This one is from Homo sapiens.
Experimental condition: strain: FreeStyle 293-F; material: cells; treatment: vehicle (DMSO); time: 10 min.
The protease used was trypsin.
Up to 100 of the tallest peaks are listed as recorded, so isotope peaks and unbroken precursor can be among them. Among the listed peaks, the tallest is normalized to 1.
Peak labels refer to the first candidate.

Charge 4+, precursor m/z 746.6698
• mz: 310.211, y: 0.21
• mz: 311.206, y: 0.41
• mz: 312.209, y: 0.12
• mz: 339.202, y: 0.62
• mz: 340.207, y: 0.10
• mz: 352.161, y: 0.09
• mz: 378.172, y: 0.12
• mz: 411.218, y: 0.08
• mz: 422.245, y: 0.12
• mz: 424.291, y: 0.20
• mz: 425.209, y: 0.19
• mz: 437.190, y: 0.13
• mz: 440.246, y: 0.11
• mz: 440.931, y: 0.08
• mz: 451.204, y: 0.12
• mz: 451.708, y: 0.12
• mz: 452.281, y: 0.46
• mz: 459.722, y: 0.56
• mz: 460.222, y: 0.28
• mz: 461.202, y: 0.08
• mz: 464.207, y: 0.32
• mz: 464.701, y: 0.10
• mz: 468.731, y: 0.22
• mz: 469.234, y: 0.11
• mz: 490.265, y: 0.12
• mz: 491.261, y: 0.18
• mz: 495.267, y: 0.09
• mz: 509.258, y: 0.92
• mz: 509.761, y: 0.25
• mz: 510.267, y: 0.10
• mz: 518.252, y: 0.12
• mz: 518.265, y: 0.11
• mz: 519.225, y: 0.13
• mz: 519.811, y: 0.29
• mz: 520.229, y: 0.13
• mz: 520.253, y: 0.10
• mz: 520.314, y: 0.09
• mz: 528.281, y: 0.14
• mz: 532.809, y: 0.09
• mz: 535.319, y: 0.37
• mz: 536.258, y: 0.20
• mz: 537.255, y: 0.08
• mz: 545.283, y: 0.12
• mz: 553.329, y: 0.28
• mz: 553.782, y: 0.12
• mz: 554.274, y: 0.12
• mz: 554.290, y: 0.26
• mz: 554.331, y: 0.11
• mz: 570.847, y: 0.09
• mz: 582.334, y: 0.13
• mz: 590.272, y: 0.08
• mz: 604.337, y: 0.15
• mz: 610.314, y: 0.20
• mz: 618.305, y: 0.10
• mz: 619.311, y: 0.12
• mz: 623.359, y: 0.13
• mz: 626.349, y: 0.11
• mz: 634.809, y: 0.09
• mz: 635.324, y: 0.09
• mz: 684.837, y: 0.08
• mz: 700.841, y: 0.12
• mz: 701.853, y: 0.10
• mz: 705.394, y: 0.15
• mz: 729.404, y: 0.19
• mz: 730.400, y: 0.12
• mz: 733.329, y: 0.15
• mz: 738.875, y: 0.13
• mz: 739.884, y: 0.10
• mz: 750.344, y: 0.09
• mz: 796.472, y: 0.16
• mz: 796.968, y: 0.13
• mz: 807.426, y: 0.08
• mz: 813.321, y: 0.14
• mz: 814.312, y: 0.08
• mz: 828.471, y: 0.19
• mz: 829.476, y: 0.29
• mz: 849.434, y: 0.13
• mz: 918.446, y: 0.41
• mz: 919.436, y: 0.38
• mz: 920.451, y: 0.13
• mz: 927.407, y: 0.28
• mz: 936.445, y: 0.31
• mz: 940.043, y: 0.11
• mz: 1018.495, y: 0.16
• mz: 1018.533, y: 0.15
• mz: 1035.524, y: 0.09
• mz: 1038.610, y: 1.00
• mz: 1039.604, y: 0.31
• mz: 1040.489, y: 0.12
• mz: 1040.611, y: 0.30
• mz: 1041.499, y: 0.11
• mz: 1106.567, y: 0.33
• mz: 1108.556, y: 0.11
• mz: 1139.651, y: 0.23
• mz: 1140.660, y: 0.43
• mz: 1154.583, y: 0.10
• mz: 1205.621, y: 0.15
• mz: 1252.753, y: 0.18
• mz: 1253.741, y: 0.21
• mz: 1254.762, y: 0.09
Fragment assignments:
ion	m/z
y5	582.334
y6 +F	729.404
y7 +V	828.471
y9 +PI	1038.610
y9++	519.811
y10 +T	1139.651
y11 +I	1252.753
b3 +[Carbamidomethyl]-QNH	437.190
b4 +V	536.258
b5 +V	635.324
b6 +D	750.344
b7 +V	849.434
b7++	425.209
b8 +S	936.445
b8++	468.731
b9 +V	1035.524
b9++	518.265
b10 +A	1106.567
b10++	553.782
b11 +V	1205.621
b4-H2O	518.252
b4-NH3	519.225
b5-NH3	618.305
b6-NH3	733.329
b8-H2O	918.446
b8-NH3	919.436
b8-H2O++	459.722
b9-NH3	1018.495
b9-H2O++	509.258
int PIV	310.211
int PAGL	339.202
int PAGL 13C	340.207
b8-H2O++ 13C	460.222
b8++ 13C	469.234
b9-H2O++ 13C	509.761
b9-H2O++ 13C2	510.267
y9++ 13C	520.314
Top hit: [Carbamidomethyl]-QNHVVDVSVAVSTPAGLITPIVFNAHIK
Conf.: 0.65
Alternative assignments: QNH[Carbamidomethyl]VVDVSVAVSTPAGLITPIVFNAHIK (prob. 0.10); something unlisted (prob. 0.25)
The fragments leave the site open.
Observed mass: 2982.650 Da